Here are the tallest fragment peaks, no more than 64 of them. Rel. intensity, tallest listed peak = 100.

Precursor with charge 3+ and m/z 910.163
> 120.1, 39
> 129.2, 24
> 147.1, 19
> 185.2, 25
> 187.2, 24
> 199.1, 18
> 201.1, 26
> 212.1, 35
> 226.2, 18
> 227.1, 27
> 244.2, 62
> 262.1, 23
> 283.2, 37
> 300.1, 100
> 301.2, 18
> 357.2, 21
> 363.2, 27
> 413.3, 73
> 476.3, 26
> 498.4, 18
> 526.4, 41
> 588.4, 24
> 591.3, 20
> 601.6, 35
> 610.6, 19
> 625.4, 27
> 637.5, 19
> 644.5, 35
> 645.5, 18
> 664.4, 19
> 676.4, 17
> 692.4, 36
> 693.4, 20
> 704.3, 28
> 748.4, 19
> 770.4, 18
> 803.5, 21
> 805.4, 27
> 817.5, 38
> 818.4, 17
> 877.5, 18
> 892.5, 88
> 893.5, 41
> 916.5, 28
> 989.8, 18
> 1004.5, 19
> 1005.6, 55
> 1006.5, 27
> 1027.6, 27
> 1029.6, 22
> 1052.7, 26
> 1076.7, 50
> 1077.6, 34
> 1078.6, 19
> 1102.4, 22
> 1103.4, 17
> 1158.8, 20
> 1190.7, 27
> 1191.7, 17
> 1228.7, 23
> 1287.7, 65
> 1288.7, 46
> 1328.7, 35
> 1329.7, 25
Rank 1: DALLLVFANKQDLPNALSITDITDK
Match confidence: very strong, 99%
Theoretical neutral mass: 2727.4695 Da; Source protein: ADP-ribosylation factor (A0A913XAX8); Residues: 118-142; Protein's organism: Exaiptasia diaphana; Neutral mass: 2727.467 Da; Residues whose order the peaks leave open: D1-A2, F7-D12
Peak identities:
  120.1 imm F
  129.2 y1-H2O
  147.1 y1
  187.2 b2
  244.2 y2-H2O
  262.1 y2
  300.1 b3
  363.2 y3
  413.3 b4
  476.3 y4
  498.4 a5
  526.4 b5
  591.3 y5
  625.4 b6
  644.5 y12^2+
  692.4 y6
  693.4 y6 isotope
  770.4 b14^2+
  805.4 y7
  877.5 y16-H2O^2+
  892.5 y8
  893.5 y8 isotope
  1005.6 y9
  1006.5 y9 isotope
  1052.7 y19^2+
  1076.7 y10
  1077.6 y10 isotope
  1102.4 y20^2+
  1158.8 y21^2+
  1190.7 y11
  1191.7 y11 isotope
  1287.7 y12
  1288.7 y12 isotope
  1328.7 b12
  1329.7 b12 isotope

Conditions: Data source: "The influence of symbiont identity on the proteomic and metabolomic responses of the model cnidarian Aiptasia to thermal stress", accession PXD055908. The analysed material came from Exaiptasia diaphana. Sample conditions: material: host tissue fraction (symbionts removed). The protease used was trypsin. Fragmentation by HCD; spectra measured on Orbitrap Fusion Lumos. Fragments were measured at unit resolution, so match them within 0.5 m/z.